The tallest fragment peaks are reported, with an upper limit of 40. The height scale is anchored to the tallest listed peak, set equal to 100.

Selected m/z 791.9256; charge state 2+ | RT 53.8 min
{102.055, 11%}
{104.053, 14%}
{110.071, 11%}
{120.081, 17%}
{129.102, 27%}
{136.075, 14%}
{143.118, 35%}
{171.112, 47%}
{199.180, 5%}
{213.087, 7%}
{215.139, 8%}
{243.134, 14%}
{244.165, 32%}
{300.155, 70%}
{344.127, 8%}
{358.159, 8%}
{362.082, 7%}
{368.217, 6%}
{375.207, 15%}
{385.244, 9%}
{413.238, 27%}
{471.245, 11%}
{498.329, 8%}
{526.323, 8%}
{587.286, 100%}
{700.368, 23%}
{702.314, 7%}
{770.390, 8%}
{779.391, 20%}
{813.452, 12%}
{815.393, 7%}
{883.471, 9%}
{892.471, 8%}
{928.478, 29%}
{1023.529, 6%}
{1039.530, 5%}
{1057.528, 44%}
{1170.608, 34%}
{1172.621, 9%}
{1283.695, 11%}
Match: GLEILEDLLPDMPK 0.99
Formula: C71H119N15O23S | Calculated monoisotopic mass: 1581.8324 Da | Error: +2.7 ppm | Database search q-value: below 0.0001 | Species: Akkermansia muciniphila
Fragment annotation:
587.286  y5+
300.155  b3+
171.112  b2+
1057.528  y9+
143.118  a2+
1170.608  y10+
244.165  y2+
928.478  y8+
129.102  y1-H2O+
413.238  b4+
700.368  y6+
375.207  y3+
243.134  internal-LE
104.053  immonium M
813.452  y7+
471.245  internal-ILED
1283.695  y11+
102.055  immonium E
883.471  b8+
385.244  a4+
344.127  internal-PDM
215.139  internal-LE-CO
526.323  b5+
770.390  b7+
498.329  a5+
358.159  internal-LED
213.087  internal-PD

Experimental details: This sample is of Akkermansia muciniphila ATCC BAA-835 origin. Protein digestion was performed with trypsin. MS instrument: Orbitrap Exploris 480 | fragmentation: HCD.